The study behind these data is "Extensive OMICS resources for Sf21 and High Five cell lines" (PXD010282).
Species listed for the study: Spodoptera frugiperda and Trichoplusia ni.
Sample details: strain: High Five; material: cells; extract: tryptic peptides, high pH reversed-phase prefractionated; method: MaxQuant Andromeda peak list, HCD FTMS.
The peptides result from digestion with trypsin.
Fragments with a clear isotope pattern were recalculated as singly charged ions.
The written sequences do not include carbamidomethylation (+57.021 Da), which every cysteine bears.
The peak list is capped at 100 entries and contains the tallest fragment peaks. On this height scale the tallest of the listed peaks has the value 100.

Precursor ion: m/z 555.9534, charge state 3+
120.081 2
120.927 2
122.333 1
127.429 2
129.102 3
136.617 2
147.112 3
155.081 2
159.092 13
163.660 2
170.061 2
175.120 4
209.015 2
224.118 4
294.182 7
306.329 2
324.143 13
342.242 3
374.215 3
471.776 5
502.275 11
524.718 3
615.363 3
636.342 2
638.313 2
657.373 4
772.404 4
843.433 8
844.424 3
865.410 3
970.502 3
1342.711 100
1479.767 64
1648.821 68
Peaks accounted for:
  175.120 y1 +R
  374.215 y3 +AQ
  502.275 y4 +Q
  615.363 y5 +L
  636.342 y10 2+
  1342.711 y11 +A
  1479.767 y12 +H
  324.143 b2 +WH
  638.313 b10-NH3 2+
  159.092 Imm-W
Proposed sequence: WHAEREELLQAQR
P(correct): 60%
Other contenders: WHAEREELIQAQR [40%]
Leucine and isoleucine cannot be told apart here.